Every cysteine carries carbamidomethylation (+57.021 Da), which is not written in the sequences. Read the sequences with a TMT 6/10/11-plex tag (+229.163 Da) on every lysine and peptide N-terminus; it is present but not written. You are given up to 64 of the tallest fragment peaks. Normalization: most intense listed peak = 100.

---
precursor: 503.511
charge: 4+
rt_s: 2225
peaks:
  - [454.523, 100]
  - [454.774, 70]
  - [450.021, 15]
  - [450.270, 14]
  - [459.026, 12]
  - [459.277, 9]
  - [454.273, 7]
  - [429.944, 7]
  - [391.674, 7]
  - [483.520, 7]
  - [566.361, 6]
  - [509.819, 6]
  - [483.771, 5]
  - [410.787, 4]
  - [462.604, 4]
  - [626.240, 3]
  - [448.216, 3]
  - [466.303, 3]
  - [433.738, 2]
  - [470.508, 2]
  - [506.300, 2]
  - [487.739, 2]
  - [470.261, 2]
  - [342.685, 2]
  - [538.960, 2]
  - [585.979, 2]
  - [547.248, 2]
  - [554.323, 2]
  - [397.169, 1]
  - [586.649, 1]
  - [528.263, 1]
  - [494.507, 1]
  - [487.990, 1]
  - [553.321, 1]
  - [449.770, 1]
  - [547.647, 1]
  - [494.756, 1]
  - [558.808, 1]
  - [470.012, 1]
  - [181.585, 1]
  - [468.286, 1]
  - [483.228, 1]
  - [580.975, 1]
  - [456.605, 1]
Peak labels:
410.787  y3^2 +SKK
558.808  y5^2 +S(ph)E
462.604  y7^3 +RL
538.960  y9^3 +ND
397.169  b1 +S(ph)
626.240  b3 +ND
391.674  b4^2 +R
448.216  b5^2 +L
466.303  y4-H2O^2
509.819  y5-H3PO4^2
566.361  y6-H3PO4^2
528.263  b3-H3PO4
342.685  b4-H3PO4^2
547.248  b7-H3PO4^2
Matches:
1) S(ph)NDRLS(ph)ESKK (confidence 75%)
2) S(ph)NDRLSES(ph)KK (confidence 15%)
Localization is not certain.
Protein: Serine/arginine-rich splicing factor 4 (PF3D7_1022400, Q8IJI0)

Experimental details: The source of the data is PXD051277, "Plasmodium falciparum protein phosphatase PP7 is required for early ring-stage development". Material from Plasmodium falciparum 3D7 was analysed. The study examines the role of the calcium-dependent phosphatase PP7 in asexual blood-stage Plasmodium falciparum using a rapamycin-inducible DiCre gene disruption line. Schizonts from vehicle (DMSO) and rapamycin-treated PP7-HA:loxP parasites (five replicates each) were pooled into one TMT10plex set for phosphoproteomics, so each run mixes both conditions. The sample: strain: 3D7 DiCre PP7-HA:loxP; material: schizonts (saponin-lysed parasite pellet); medium: RPMI 1640 with Albumax II in human erythrocytes; extract: SMOAC phosphopeptide enrichment, basic reversed-phase fractionation; tmt channels: vehicle (DMSO) vs rapamycin-induced PP7 disruption, 5 each; fraction: fraction 4. Enzyme: trypsin. The fragmentation method was CID, and the measurements were made on Orbitrap Eclipse.